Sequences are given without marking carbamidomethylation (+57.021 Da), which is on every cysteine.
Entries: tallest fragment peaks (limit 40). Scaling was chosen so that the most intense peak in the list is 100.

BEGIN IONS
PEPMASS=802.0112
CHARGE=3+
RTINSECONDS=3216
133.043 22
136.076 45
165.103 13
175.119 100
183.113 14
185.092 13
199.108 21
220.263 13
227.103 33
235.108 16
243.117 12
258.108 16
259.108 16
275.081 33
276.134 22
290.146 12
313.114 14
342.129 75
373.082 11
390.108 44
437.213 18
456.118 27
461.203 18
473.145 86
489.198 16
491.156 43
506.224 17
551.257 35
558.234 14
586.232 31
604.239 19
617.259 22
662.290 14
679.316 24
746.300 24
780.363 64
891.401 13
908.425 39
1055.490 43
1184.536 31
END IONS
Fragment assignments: 133.043 (a1); 175.119 (y1); 199.108 (internal PE-CO); 227.103 (internal PE); 258.108 (internal QE); 275.081 (b2); 276.134 (y4++); 290.146 (y2); 342.129 (internal PED); 373.082 (b3-NH3); 390.108 (b3); 437.213 (y3); 473.145 (b4-H2O); 489.198 (internal PEDF); 491.156 (b4); 506.224 (internal EFQT); 551.257 (y4); 586.232 (b5-H2O); 604.239 (b5); 617.259 (internal PEDFQ); 662.290 (y5-NH3); 679.316 (y5); 746.300 (internal PEDFQE); 780.363 (y6); 891.401 (y7-NH3); 908.425 (y7); 1055.490 (y8); 1184.536 (y9)
Likeliest peptide: CNDTIPEDFQEFQTQNFDR (confidence 0.99)
Chemical formula: C102H146N28O38S; Calculated mass: 2403.0074 Da; Mass error: +1.8 ppm; Source protein: Thrombospondin-4 (THBS4, F7E0P3); Position in protein: 940-958; Neutral mass: 2403.012 Da; Stretches of unproven order: C1-N2, P6-Q10

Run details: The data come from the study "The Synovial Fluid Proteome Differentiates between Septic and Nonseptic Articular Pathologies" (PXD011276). Source species: Equus caballus. Sample details: material: synovial fluid; health: healthy; collection: post mortem, abattoir; extract: ProteoMiner low-abundance protein enrichment, on-bead tryptic digest. Enzyme used for proteolysis: trypsin. Instrument of acquisition: Q Exactive.